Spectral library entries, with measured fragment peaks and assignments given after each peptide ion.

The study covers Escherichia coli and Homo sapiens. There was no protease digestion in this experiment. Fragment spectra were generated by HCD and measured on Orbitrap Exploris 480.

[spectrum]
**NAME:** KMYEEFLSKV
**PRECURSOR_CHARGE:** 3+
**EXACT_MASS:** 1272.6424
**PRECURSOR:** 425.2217
peak m/z Intensity label
1 110.071 14
2 120.081 100 F immonium
3 129.102 94
4 130.050 3
5 131.082 14
6 132.101 5
7 136.076 17 Y immonium
8 143.118 7
9 159.077 6
10 159.092 4
11 171.113 4
12 173.128 7 int LS-CO
13 195.113 3
14 198.123 6 int SK-H2O
15 201.124 4 int LS
16 213.122 5
17 216.134 41 int SK
18 231.114 4
19 233.165 8
20 234.145 4
21 241.082 4
22 246.181 23 y2+
23 247.146 3
24 260.141 5 b2+
25 293.114 6 int YE
26 295.111 3 int MY
27 297.188 3 y5++
28 315.203 3 y3-H2O+
29 329.220 3 int LSK
30 333.213 43 y3+
31 353.680 5
32 371.182 3
33 389.198 5
34 405.198 4 b3-H2O+
35 422.157 6 int YEE
36 423.208 11 b3+
37 428.289 4 y4-H2O+
38 446.297 32 y4+
39 474.259 4
40 506.243 3
41 532.619 4
42 534.235 10 b4-H2O+
43 552.248 14 b4+
44 555.312 7
45 569.301 7
46 570.294 5
47 590.310 3
48 593.367 12 y5+
49 598.814 4
50 605.304 4
51 610.831 3
52 618.844 3
53 619.340 4
54 619.840 5
55 655.354 21
56 662.863 4
57 663.267 6
58 664.288 4
59 676.355 3
60 681.290 23 b5+
61 719.404 14
62 719.903 15
63 810.354 3 b6-H2O+
64 828.357 9 b6+
Posterior probability: 99%

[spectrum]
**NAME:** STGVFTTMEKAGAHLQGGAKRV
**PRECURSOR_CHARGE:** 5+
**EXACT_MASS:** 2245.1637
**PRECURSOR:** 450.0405
peak m/z Intensity label
1 110.071 6 H immonium
2 116.071 52
3 120.081 66 F immonium
4 129.102 100 int GV-CO
5 131.081 4 int TG-CO
6 143.082 38
7 157.097 21 int GV
8 159.076 7 int TG
9 161.092 49 a2+
10 169.061 4
11 171.076 10 b2-H2O+
12 176.107 14
13 189.087 31 b2+
14 203.103 5 int TT
15 205.101 8 int TM-CO
16 219.150 5
17 221.129 23 int FT-CO
18 228.098 16 b3-H2O+
19 231.114 5 int FT-H2O
20 233.096 4 int TM
21 240.134 5 int EK-H2O
22 246.109 5 b3+
23 249.123 13 int FT
24 258.147 4 int EK
25 317.182 5
26 332.161 9
27 389.218 5
28 414.757 12 y8++
29 427.914 6
30 431.590 8 y13+++
31 464.224 4
32 468.600 7
33 468.933 8
34 474.602 7 y14+++
35 476.504 8
36 483.291 6 y9++
37 518.285 25 y15+++
38 537.758 5
39 545.966 6
40 546.292 8
41 547.313 13 y11++
42 551.966 50 y16+++
43 574.320 5 y12-NH3++
44 579.644 5
45 580.308 7
46 582.835 32 y12++
47 585.650 49 y17+++
48 587.364 29 y6+
49 588.982 5
50 589.313 5
51 601.653 7
52 623.001 5
53 628.668 14
54 634.671 78 y18+++
55 646.880 22 y13++
56 702.396 5 y14-H2O++
57 711.404 23 y14++
58 711.905 23 y14++ 13C
59 715.422 29 y7+
60 776.923 19 y15++
61 827.443 24 y16++
62 828.481 16
63 829.510 5
64 877.971 9 y17++
Posterior probability: 99%

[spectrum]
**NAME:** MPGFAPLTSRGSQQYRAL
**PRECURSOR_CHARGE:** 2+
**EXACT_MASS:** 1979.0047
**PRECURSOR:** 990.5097
peak m/z Intensity label
1 110.048 5
2 110.058 68
3 110.070 3
4 110.103 6
5 110.114 81
6 110.159 4
7 110.169 48
8 110.225 6
9 129.102 8
10 201.106 4 a2+
11 209.103 3
12 229.100 3 b2+
13 247.638 2
14 286.123 5 b3+
15 302.150 8 int PGF
16 345.193 3
17 359.241 3 y3+
18 373.188 13 int PGFA
19 405.194 8 a4+
20 428.230 7
21 433.191 7 b4+
22 476.234 7 a5+
23 504.227 18 b5+
24 522.306 3 y4+
25 650.360 2 y5+
26 730.383 6 y13-NH3++
27 738.899 7 y13++
28 774.419 4 y14++
29 815.407 3 b8+
30 875.444 3
31 876.461 8 y16++
32 880.931 4 b16-NH3++
33 881.433 5 b16-NH3++ 13C
34 889.444 16 b16++
35 889.946 23 b16++ 13C
36 899.462 2
37 910.971 6
38 916.471 10 y17-NH3++
39 922.472 12 y8+
40 924.974 11 b17++
41 925.467 15 b17++ 13C
42 933.968 48
43 953.027 3
44 959.985 3
45 960.985 3
46 962.477 3
47 968.499 15
48 972.497 3
49 972.992 8
50 975.508 4
51 981.505 45 p-H2O++
52 982.002 100 p-NH3++
53 1058.546 6 b10+
54 1148.584 6 y10-NH3+
55 1249.625 7 y11-NH3+
56 1362.710 3 y12-NH3+
57 1434.757 2
58 1458.725 3 b14+
59 1459.762 40 y13-NH3+
60 1476.792 5 y13+
61 1477.766 3
62 1530.812 9 y14-NH3+
63 1734.896 3 y16-NH3+
64 1735.877 3
Posterior probability: 99%

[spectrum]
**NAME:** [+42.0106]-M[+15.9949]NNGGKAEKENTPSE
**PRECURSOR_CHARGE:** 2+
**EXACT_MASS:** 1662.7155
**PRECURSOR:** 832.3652
peak m/z Intensity label
1 129.102 3
2 157.097 4 int PS-CO
3 185.092 20 int PS
4 190.053 25 b1+
5 201.097 3 int NN-CO
6 229.094 5 int NN
7 235.093 14 y2+
8 304.097 3 b2+
9 314.133 6 y3-H2O+
10 332.146 100 y3+
11 418.138 3 b3+
12 433.194 12 y4+
13 475.161 6 b4+
14 532.179 4 b5+
15 626.284 3
16 634.793 3
17 643.254 3 b6-NH3+
18 649.285 3
19 652.798 4
20 658.282 4 b12-NH3++
21 667.312 5 b7-CH4SO+
22 673.316 4
23 731.313 5 b7+
24 737.845 7 y14++
25 764.843 4
26 768.350 3
27 782.848 5
28 791.363 10
29 791.859 15
30 796.357 6 b8-CH4SO+
31 800.366 38 p-CH4SO++
32 804.369 8 y7+
33 815.346 3
34 823.359 14 p-H2O++
35 823.856 15 p-NH3++
36 860.358 7 b8+
37 915.451 8
38 933.417 6 y8+
39 988.439 4 b9+
40 1004.455 10 y9+
41 1005.447 4
42 1053.495 4 b10-CH4SO+
43 1099.493 4 b10-H2O+
44 1117.479 4
45 1126.514 3
46 1143.527 4
47 1167.534 4 b11-CH4SO+
48 1189.570 5 y11+
49 1214.511 3 b11-NH3+
50 1224.565 4
51 1231.537 9 b11+
52 1246.603 7 y12+
53 1247.587 3
54 1250.592 5
55 1251.563 6
56 1268.585 17 b12-CH4SO+
57 1270.574 3
58 1288.564 4
59 1304.591 4 a12+
60 1314.581 8 b12-H2O+
61 1315.564 10 b12-NH3+
62 1332.585 24 b12+
63 1360.619 3 y13+
64 1474.656 4
Posterior probability: 99%